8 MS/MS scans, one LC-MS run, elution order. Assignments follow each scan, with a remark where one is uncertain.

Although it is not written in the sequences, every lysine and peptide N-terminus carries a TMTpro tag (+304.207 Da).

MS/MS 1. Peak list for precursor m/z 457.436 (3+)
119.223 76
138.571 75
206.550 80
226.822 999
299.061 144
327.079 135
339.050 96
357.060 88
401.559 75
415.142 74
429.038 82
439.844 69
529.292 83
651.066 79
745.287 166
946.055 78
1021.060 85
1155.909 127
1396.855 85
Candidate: no reliable match

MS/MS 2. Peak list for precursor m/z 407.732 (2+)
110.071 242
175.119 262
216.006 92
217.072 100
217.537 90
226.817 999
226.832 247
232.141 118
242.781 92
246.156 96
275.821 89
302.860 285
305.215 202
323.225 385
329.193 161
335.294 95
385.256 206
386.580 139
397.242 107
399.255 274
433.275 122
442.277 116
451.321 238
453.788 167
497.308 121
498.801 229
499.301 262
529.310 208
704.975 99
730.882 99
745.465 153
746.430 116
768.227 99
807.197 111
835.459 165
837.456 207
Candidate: no reliable match

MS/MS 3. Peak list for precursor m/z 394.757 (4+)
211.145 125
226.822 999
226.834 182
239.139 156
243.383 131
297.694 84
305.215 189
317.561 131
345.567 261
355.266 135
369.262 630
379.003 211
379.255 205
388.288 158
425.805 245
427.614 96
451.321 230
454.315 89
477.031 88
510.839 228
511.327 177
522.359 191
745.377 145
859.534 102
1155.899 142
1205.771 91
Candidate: not identified

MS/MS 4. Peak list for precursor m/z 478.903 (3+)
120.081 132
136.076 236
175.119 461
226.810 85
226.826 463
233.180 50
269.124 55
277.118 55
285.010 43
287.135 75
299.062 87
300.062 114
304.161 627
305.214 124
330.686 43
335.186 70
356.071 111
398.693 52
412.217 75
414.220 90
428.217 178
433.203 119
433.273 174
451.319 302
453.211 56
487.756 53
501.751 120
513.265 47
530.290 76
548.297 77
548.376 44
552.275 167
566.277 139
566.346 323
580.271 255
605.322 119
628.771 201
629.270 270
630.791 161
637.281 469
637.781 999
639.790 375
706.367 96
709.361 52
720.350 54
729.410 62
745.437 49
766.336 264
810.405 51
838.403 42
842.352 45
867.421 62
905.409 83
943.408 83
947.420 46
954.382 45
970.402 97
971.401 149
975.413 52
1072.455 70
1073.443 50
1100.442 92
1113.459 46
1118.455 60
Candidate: no reliable match

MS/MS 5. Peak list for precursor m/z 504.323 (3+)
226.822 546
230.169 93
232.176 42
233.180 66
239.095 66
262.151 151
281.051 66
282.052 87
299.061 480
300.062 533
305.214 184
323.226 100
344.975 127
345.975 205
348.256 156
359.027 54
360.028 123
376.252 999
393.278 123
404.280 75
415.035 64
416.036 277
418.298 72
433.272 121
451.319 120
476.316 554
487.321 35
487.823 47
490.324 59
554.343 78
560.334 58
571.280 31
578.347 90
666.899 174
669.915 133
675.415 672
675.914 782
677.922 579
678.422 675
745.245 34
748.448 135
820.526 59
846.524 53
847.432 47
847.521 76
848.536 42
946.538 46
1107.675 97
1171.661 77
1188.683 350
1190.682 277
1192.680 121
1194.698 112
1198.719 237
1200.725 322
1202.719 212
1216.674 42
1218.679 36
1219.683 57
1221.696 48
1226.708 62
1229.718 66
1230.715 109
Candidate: VSSLGVGKR (possible)
Marked peaks: 305.214 whole tag; 404.280 b_1; 554.343 y_8^2+; 560.334 b_3-H2O; 578.347 b_3; 748.448 b_5; 820.526 y_5; 847.521 b_6; 1107.675 y_8

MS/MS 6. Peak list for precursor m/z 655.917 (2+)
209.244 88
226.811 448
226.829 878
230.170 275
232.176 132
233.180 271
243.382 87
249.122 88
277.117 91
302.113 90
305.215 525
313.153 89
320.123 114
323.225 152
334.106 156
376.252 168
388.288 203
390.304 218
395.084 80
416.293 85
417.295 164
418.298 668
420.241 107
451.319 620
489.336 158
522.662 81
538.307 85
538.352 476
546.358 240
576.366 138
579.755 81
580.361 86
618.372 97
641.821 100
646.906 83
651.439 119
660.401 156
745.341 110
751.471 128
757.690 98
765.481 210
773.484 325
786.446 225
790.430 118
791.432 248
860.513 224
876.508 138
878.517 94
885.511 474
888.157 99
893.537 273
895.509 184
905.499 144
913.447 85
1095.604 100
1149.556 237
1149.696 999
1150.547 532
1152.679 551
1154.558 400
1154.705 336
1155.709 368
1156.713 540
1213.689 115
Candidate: AGLNLSK (possible); or GLANISK (unlikely)
Marked peaks, assuming the first: 305.215 whole tag; 376.252 b_1; 451.319 y_1; 538.352 y_2; 546.358 b_3; 651.439 y_3; 660.401 b_4; 765.481 y_4; 773.484 b_5; 860.513 b_6

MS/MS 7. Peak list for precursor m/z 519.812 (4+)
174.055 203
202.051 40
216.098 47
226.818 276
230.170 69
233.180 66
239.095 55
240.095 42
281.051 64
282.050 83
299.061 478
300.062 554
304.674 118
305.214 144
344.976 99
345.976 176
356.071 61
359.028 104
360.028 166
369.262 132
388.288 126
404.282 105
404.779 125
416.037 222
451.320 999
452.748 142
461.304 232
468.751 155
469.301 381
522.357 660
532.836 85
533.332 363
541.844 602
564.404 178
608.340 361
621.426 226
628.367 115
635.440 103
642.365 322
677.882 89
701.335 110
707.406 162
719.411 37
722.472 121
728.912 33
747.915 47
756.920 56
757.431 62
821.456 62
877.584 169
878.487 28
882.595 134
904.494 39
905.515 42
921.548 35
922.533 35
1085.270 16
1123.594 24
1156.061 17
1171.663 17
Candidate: no reliable match

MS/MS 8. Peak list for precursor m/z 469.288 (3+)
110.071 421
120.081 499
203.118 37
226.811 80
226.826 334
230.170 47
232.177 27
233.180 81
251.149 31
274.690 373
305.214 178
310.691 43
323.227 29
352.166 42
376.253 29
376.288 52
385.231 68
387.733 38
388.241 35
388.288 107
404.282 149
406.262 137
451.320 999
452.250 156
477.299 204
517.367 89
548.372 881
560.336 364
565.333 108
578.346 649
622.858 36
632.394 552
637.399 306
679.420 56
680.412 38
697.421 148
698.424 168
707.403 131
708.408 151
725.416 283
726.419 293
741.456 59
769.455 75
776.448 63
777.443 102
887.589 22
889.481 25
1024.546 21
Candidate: not identified

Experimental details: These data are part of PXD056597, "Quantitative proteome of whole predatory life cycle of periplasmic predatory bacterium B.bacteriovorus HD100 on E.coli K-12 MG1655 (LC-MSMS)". Source organism: Bdellovibrio bacteriovorus HD100. The sample: strain: HD100 and K-12 MG1655; material: cell pellet; genotype: wild type; medium: Ca/HEPES buffer. Digest: trypsin. What were the spectra measured on? Orbitrap Fusion Lumos.